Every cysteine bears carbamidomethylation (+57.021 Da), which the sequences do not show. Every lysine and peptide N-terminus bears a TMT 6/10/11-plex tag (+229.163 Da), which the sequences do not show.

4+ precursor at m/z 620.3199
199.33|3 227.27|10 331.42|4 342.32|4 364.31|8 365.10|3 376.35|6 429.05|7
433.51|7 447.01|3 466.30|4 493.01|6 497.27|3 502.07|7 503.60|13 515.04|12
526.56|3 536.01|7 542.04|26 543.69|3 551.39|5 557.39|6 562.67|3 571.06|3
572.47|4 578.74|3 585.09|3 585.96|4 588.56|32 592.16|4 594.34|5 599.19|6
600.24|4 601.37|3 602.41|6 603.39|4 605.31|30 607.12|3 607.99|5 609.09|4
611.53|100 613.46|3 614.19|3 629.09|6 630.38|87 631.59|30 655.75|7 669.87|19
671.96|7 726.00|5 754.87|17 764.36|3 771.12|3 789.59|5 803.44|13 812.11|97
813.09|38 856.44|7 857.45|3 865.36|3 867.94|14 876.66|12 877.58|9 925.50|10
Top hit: TPSDPENGLVHVHTGIEFGSR
Posterior probability: 99%
Modified residues: only the fixed ones; Molecular formula: C105[13C]4H169N30[15N]O35; Calculated monoisotopic mass: 2477.2502 Da; Source protein: Complement component receptor 1-like protein (Cr1l, Q62479); Protein positions: 251-271; Species: Mus musculus; Precursor neutral mass: 2477.250 Da; Stretches of unproven order: T1-D4, G8-L9, V10-E17, F18-R21
Peaks accounted for: 611.53 [b10-18^2+ or y11-18^2+]; 812.11 [y15^2+]; 630.38 [b4]; 542.04 [y15^3+]; 669.87 [y12^2+]; 754.87 [y14^2+]; 867.94 [y16-17^2+ or y16-18^2+]; 503.60 [y14^3+]; 876.66 [y16^2+]; 856.44 [b6]; 466.30 [y4]; 497.27 [b3-18]

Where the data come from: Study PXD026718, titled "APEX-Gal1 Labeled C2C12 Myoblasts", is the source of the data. The sample material stems from Mus musculus. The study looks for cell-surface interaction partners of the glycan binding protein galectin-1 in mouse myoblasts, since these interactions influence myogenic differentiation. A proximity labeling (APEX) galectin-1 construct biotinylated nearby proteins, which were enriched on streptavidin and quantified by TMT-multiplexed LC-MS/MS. Lysate methanol-precipitated, dissolved in urea, reduced with TCEP, alkylated with iodoacetamide, biotinylated proteins enriched on streptavidin beads, trypsin digested, TMT labeled and pooled; EASY PepMap RSLC C18 nanoLC on Orbitrap Fusion Tribrid. The sample was digested using trypsin. Run on Orbitrap Fusion, fragmented with CID. MS2 resolution: low (0.5 m/z tolerance).